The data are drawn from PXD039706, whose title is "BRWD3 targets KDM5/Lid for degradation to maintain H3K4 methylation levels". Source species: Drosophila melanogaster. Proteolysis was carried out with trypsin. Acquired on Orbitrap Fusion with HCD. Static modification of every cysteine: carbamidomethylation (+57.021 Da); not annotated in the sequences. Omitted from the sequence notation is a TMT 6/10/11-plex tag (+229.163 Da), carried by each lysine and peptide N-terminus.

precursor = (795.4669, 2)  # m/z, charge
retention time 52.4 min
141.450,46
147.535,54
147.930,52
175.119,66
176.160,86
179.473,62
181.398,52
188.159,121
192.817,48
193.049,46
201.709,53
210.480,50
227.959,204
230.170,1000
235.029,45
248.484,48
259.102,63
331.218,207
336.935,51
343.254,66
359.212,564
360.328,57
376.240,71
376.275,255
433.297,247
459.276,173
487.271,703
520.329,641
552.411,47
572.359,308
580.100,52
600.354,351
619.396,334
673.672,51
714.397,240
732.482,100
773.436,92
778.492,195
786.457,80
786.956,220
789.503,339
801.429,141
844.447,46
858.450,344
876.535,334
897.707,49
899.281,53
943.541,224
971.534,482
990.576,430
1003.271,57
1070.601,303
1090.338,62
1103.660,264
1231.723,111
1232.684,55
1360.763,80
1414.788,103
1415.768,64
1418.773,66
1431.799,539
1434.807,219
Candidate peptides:
1. EQINSGLVSGK, 99%
Chemical formula: C63[13C]8H122N16[15N]2O22
Mass error: +0.1 ppm
Matched intensity: 74%
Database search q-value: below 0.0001
Peak labels:
141.450,46 (?)
147.535,54 (?)
147.930,52 (?)
175.119,66 (?)
176.160,86 (?)
179.473,62 (?)
181.398,52 (?)
188.159,121 (?)
192.817,48 (?)
193.049,46 (?)
201.709,53 (?)
210.480,50 (?)
227.959,204 (?)
230.170,1000 (tag ion)
235.029,45 (?)
248.484,48 (?)
259.102,63 (int. NSG)
331.218,207 (a1)
336.935,51 (?)
343.254,66 (?)
359.212,564 (b1)
360.328,57 (?)
376.240,71 (?)
376.275,255 (y1)
433.297,247 (y2)
459.276,173 (a2)
487.271,703 (b2)
520.329,641 (y3)
552.411,47 (?)
572.359,308 (a3)
580.100,52 (?)
600.354,351 (b3)
619.396,334 (y4)
673.672,51 (?)
714.397,240 (b4)
732.482,100 (y5)
773.436,92 (a5)
778.492,195 (?)
786.457,80 (precursor-H2O 2+)
786.956,220 (precursor-NH3 2+)
789.503,339 (y6)
801.429,141 (b5)
844.447,46 (?)
858.450,344 (b6)
876.535,334 (y7)
897.707,49 (?)
899.281,53 (?)
943.541,224 (a7)
971.534,482 (b7)
990.576,430 (y8)
1003.271,57 (?)
1070.601,303 (b8)
1090.338,62 (?)
1103.660,264 (y9)
1231.723,111 (y10)
1232.684,55 (?)
1360.763,80 (?)
1414.788,103 (?)
1415.768,64 (?)
1418.773,66 (?)
1431.799,539 (?)
1434.807,219 (?)